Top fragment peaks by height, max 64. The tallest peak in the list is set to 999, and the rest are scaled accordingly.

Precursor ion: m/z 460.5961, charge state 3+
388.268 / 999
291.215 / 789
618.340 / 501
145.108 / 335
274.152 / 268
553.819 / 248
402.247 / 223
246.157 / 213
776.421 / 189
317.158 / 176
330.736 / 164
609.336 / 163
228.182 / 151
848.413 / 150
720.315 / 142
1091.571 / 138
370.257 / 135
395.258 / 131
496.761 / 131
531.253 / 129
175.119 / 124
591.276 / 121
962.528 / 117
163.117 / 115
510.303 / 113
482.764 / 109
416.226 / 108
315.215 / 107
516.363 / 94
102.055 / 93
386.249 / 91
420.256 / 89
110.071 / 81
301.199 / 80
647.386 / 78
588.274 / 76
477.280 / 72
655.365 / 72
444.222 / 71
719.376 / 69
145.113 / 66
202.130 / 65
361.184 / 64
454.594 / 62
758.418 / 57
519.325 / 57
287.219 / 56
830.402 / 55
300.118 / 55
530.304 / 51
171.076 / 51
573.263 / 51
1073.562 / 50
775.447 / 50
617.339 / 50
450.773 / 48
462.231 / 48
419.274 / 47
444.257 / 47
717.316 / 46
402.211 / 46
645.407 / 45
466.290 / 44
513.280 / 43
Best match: [iTRAQ4plex]-ESTEEK[iTRAQ4plex]PK[iTRAQ4plex]
Probability: 99%
Mods: an iTRAQ 4-plex tag on the N-terminus, an iTRAQ 4-plex tag on K6 and an iTRAQ 4-plex tag on K8
Chemical formula: C51[13C]9H102N13[15N]3O20
Matched intensity: 53%
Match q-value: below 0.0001
Marked peaks: 102.055 (Imm-E), 145.108 (whole tag), 246.157 (a1), 274.152 (b1), 291.215 (y1), 330.736 (y3²⁺), 361.184 (b2), 370.257 (y2-H2O), 386.249 (y4-H2O²⁺), 388.268 (y2), 395.258 (y4²⁺), 402.247 (int EK[iTRAQ4plex]), 444.222 (b3-H2O), 450.773 (y5-H2O²⁺), 454.594 (precursor-H2O³⁺), 462.231 (b3), 496.761 (b6²⁺), 510.303 (y6²⁺), 553.819 (y7²⁺), 573.263 (b4-H2O), 591.276 (b4), 720.315 (b5)

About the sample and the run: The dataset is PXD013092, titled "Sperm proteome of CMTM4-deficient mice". The analysed material came from Mus musculus. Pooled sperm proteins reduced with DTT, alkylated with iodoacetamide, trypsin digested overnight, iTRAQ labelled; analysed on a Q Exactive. Sample conditions: material: sperm; itraq mix: Cmtm4 knockout and wild type. The protein sample was treated with trypsin for digestion. The instrument in this experiment was Q Exactive.